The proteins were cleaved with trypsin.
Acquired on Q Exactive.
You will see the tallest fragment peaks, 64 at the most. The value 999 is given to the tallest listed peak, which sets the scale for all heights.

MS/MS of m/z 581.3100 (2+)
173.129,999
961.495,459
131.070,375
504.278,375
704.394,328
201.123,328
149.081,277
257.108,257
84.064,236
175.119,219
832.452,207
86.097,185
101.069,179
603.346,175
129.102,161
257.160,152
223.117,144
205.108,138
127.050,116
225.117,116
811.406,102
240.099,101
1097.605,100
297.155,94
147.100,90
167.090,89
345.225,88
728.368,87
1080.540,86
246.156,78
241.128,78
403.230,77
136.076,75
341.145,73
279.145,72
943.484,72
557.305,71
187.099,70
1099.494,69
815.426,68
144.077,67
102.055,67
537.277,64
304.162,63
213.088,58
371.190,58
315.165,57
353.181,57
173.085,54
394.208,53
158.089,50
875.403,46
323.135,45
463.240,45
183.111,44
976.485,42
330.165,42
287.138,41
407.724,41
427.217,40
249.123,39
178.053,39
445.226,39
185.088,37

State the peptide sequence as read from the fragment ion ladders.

In neutral form, the 2+ precursor at m/z 581.3100 has a mass of 1160.605 Da.

Stepping through the y ions from the C-terminus, beginning from water plus a proton (19.018):
y1 175.119: +156.101 = R
y2 304.162: +129.043 = E
y3 403.230: +99.068 = V
y4 504.278: +101.048 = T
y5 603.346: +99.068 = V
y6 704.394: +101.048 = T
y7 832.452: +128.058 = Q
y8 961.495: +129.043 = E
Taking the last y ion from MH+ leaves 200.12 = a gap that fits L/I + S, or T + V (order open)

For the b series, read from the N-terminus and start from a proton (1.007):
b2 201.123: +200.116 = a gap that fits L/I + S, or T + V (order open)
b3 330.165: +129.042 = E

Putting the steps together: (200.116 Da)EQTVTVER. This is not a full sequence.

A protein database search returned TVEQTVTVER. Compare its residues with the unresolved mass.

200.116 = TV (calculated 200.116)
The peptide's calculated mass is 1160.604 Da.

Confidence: 99%
Marked peaks: {"175.119": "y1", "304.162": "y2", "403.230": "y3", "504.278": "y4", "603.346": "y5", "704.394": "y6", "832.452": "y7", "961.495": "y8", "201.123": "b2", "330.165": "b3", "287.138": "y2-NH3", "815.426": "y7-NH3", "407.724": "y7-H2O(2+)", "943.484": "y8-H2O", "183.111": "b2-H2O", "173.129": "a2", "102.055": "E immonium"}